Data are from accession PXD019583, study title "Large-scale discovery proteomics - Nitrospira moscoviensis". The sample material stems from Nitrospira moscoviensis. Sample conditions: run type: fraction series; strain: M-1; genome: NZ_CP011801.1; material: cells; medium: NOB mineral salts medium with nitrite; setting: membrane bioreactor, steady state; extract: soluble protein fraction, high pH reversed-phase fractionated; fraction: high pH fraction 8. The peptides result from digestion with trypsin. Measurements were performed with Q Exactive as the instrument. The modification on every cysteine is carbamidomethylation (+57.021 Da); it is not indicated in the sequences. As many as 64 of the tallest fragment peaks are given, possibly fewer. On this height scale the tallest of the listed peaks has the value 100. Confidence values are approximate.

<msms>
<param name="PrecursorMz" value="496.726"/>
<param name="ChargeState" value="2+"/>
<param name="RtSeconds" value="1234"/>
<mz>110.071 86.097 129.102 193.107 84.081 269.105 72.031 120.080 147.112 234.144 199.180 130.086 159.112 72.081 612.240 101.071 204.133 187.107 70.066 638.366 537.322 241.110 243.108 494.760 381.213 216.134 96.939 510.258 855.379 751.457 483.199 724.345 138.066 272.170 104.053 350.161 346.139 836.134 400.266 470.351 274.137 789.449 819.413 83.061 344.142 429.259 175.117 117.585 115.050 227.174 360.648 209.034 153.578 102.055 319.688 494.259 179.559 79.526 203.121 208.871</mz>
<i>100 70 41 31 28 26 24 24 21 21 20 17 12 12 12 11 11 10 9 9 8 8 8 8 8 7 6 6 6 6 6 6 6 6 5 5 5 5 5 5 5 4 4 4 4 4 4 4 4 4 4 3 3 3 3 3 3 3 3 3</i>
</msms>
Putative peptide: HMVDEFSK
Confidence: confident, 99%
Formula: C43H65N11O14S; Matched intensity: 53%; Backbone bonds with an ion: 6 of 7; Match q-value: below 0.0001; Source protein: histidine kinase (NITMOv2_1112, A0A0K2G9B4); Residues: 609-616; Measured neutral mass: 991.437 Da; Residues whose order the peaks leave open: V3-D4
Annotated peaks: immonium V = 72.081 | immonium K-NH3 = 84.081 | immonium E = 102.055 | immonium M = 104.053 | immonium H = 110.071 | immonium F = 120.080 | y1-H2O = 129.102 | y1-NH3 = 130.086 | y1 = 147.112 | y2-H2O = 216.134 | y2 = 234.144 | a2 = 241.110 | b2 = 269.105 | internal VDE = 344.142 | internal MVD = 346.139 | b3-H2O = 350.161 | y3 = 381.213 | b4 = 483.199 | y4 = 510.258 | b5 = 612.240 | y6 = 724.345 | y7 = 855.379